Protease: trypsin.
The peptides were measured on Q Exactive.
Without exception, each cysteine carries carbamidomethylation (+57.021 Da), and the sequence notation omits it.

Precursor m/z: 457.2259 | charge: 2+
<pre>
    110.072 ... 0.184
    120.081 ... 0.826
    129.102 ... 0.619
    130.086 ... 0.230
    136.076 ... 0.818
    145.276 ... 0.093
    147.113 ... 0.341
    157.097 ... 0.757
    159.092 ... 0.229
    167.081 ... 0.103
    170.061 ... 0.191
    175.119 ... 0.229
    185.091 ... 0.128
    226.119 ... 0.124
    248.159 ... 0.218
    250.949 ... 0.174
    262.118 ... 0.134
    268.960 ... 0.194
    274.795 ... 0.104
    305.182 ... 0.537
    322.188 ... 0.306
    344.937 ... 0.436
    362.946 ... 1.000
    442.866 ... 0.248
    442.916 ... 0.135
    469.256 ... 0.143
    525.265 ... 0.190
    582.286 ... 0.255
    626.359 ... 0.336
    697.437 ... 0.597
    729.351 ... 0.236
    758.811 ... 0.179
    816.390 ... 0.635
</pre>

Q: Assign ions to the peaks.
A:
ion	m/z
y1	147.113
y2	248.159
y3	305.182
y5	525.265
y6	582.286
y7	729.351
y8	816.390
b2	185.091
y1-H2O	129.102
y1-NH3	130.086
b2-H2O	167.081
a2	157.097
internal FGG	262.118
imm(F)	120.081
imm(Y)	136.076

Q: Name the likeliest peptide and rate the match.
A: {"PSFGGYGTK": "99%"}

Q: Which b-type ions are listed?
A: b2.